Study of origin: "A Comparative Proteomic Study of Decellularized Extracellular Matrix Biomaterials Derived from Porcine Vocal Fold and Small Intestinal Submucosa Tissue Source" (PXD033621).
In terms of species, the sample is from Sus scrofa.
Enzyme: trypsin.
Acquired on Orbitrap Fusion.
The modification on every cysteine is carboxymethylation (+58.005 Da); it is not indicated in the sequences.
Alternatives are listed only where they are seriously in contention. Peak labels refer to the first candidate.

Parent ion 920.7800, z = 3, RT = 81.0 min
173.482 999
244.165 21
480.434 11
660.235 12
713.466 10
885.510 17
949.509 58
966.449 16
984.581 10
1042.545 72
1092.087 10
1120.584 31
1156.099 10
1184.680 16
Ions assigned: y2 (244.165), y6 (713.466), y8 (885.510), y9 (984.581), y11 (1184.680), y18^2 (949.509), y20^2 (1042.545), y21^2 (1092.087), y22^2 (1120.584), y23^2 (1156.099), b7-NH3 (660.235)
Candidate sequences:
* CSNSAGVGEPSEATEVTVVGDKLDIPK, probability 90%
Calculated mass: 2759.3171 Da | Precursor error: +0.4 ppm | Neutral mass: 2759.318 Da